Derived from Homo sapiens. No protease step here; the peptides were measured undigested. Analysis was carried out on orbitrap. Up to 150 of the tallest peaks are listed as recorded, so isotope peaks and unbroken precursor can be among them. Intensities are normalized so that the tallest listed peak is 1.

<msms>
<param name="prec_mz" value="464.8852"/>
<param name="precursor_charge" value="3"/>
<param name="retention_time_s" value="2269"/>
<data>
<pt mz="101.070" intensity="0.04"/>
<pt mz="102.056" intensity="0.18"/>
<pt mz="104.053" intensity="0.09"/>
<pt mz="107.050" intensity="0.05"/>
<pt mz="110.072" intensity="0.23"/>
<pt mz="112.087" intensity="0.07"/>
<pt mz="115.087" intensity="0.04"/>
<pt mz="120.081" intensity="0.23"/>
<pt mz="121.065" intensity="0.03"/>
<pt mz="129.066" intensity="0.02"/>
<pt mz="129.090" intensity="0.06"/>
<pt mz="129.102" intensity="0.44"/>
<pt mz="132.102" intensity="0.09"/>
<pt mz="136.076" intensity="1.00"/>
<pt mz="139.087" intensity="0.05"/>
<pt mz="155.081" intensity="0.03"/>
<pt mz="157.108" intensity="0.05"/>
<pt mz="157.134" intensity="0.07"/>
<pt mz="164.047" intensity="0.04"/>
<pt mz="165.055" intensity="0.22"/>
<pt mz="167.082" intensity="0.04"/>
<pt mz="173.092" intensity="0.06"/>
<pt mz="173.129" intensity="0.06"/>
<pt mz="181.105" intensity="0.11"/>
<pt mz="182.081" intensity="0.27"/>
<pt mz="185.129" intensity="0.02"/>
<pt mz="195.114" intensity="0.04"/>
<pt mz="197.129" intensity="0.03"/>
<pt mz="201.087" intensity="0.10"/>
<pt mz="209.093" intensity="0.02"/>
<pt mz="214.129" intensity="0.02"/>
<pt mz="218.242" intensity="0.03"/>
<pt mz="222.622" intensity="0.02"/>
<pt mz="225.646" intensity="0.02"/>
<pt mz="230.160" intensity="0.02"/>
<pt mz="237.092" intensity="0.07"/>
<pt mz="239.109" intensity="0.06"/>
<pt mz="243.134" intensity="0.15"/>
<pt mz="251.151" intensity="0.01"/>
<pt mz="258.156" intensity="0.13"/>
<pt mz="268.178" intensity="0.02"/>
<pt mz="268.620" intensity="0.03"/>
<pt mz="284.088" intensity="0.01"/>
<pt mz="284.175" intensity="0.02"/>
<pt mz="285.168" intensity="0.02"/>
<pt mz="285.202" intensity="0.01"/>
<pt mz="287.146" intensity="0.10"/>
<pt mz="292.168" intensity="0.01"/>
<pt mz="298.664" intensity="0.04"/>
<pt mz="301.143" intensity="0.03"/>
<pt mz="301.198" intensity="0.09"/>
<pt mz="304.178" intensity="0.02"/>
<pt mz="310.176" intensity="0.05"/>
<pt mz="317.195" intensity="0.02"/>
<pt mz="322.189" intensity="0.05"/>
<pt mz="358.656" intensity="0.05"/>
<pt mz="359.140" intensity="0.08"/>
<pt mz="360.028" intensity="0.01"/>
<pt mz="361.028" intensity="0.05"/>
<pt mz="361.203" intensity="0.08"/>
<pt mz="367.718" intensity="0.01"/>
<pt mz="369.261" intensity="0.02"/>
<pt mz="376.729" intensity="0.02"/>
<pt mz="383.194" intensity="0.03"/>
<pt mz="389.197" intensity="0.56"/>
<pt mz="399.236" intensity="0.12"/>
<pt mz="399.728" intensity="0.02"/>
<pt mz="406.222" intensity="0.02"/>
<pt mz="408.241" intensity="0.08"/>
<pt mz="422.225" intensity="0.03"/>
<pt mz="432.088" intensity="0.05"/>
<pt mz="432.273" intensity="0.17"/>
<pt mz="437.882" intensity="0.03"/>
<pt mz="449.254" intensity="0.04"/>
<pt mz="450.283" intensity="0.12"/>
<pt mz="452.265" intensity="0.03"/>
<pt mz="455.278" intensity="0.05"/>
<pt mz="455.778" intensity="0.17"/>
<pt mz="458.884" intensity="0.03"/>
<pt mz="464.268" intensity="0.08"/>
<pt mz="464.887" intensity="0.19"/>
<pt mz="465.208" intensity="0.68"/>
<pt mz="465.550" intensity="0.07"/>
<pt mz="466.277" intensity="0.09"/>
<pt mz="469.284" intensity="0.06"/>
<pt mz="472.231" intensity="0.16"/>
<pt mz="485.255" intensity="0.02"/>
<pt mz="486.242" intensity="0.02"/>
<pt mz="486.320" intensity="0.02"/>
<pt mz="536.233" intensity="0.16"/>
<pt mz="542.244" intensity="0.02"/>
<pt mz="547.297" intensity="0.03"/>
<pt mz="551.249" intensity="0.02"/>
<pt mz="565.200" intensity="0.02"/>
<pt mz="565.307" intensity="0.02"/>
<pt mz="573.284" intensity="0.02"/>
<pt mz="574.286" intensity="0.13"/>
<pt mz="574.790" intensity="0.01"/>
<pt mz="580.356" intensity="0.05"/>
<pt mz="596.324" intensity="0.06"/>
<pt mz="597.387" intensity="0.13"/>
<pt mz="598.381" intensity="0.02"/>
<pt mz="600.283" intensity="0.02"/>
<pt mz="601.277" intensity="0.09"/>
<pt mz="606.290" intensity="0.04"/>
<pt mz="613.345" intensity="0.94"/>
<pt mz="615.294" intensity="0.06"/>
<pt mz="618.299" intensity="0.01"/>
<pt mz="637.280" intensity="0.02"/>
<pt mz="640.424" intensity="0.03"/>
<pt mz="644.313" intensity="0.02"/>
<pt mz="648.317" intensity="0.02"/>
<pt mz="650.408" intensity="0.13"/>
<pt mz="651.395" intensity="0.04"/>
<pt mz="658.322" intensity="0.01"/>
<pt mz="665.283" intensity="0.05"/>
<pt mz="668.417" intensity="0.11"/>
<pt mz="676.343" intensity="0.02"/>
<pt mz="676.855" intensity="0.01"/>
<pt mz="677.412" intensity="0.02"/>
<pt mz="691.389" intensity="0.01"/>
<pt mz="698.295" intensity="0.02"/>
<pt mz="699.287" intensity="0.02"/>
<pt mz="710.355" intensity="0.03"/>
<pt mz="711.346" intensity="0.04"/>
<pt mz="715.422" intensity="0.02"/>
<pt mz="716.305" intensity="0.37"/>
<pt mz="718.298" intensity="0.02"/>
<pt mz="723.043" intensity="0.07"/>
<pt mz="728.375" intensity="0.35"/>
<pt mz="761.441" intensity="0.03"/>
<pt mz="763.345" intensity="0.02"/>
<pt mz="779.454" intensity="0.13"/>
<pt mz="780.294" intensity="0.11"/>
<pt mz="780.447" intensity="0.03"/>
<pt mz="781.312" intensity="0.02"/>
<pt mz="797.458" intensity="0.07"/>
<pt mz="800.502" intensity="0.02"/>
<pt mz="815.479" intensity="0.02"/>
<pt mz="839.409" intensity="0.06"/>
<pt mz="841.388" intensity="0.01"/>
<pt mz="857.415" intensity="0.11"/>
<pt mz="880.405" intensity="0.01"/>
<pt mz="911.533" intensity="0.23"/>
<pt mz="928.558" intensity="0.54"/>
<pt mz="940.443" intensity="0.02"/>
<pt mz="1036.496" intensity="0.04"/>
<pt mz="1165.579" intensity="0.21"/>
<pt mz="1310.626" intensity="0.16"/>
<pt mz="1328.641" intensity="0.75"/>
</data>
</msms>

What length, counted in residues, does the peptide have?
Residue count: 10.

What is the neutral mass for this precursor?
1391.634 Da, i.e. (m/z − 1.00728) × 3.

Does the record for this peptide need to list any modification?
Yes. On the peptide: oxidation on M4.

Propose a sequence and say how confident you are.
#1 RTMM(+15.99)EDFRKY, 0.95

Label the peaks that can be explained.
182.08 → y1
310.18 → y2
613.35 → y4
728.38 → y5
857.42 → y6
258.16 → b2
389.20 → b3
536.23 → b4
268.62 → b4^2+
780.29 → b6
542.24 → b8^2+
606.29 → b9^2+
292.17 → y2-18
449.25 → y3-17
596.32 → y4-17
298.66 → y4-17^2+
710.36 → y5-18
711.35 → y5-17
839.41 → y6-18
472.23 → b4-64
601.28 → b5-64
716.31 → b6-64
230.16 → a2
361.20 → a3
458.88 → prec-18^3+
464.89 → prec^3+
432.27 → internal FRK
547.30 → internal DFRK
102.06 → immonium E
104.05 → immonium M
112.09 → immonium R-17
120.08 → immonium F
136.08 → immonium Y

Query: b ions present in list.
b2, b3, b4, b6, b8 and b9.

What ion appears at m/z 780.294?
m/z 780.294 represents b6, namely the first 6 residues (RTMMED), charge 1+.

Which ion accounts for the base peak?
m/z: 136.076 | Ion: immonium Y | Description: the immonium ion of tyrosine

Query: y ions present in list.
y1, y2, y4, y5 and y6.